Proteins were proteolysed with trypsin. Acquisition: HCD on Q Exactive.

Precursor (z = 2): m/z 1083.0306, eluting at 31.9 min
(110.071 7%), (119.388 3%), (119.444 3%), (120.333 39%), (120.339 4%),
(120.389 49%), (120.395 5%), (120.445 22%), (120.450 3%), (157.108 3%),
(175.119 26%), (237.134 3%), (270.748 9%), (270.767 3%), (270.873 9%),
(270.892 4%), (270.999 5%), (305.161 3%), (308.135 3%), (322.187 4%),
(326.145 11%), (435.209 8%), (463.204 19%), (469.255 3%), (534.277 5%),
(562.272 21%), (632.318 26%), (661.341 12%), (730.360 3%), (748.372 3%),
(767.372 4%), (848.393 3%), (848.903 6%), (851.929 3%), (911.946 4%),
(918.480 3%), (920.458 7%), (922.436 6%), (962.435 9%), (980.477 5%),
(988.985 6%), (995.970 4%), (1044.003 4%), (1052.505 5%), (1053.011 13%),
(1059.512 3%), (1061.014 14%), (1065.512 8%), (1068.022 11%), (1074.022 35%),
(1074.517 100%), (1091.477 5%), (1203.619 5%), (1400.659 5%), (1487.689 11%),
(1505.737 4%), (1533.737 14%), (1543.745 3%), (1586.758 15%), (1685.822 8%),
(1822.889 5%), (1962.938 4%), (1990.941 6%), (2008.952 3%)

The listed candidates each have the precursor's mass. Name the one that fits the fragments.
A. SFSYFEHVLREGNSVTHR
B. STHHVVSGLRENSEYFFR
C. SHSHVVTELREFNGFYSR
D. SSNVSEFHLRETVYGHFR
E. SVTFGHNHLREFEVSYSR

Answer: B
Tally of matched b and y ions: 3 for A, 23 for B, 4 for C, 5 for D and 3 for E.

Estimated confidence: 99%
Marked peaks:
110.07,imm H
157.11,y1-H2O
175.12,y1
237.13,internal-HV
305.16,y2-NH3
308.14,b3-H2O
322.19,y2
326.15,b3
435.21,a4
463.20,b4
469.26,y3
534.28,a5
562.27,b5
632.32,y4
661.34,b6
730.36,b7-H2O
748.37,b7
767.37,b14²⁺
848.39,y6
848.90,b15²⁺
851.93,y14²⁺
911.95,y15-NH3²⁺
918.48,b9
920.46,y15²⁺
922.44,b16²⁺
962.44,y7
980.48,y16-NH3²⁺
988.99,y16²⁺
995.97,b17²⁺
1074.02,precursor-H2O²⁺
1074.52,precursor-NH3²⁺
1091.48,y8
1203.62,b11
1400.66,y11-NH3
1487.69,y12-NH3
1505.74,a14
1533.74,b14
1586.76,y13-NH3
1685.82,y14-NH3
1822.89,y15-NH3
1962.94,a17
1990.94,b17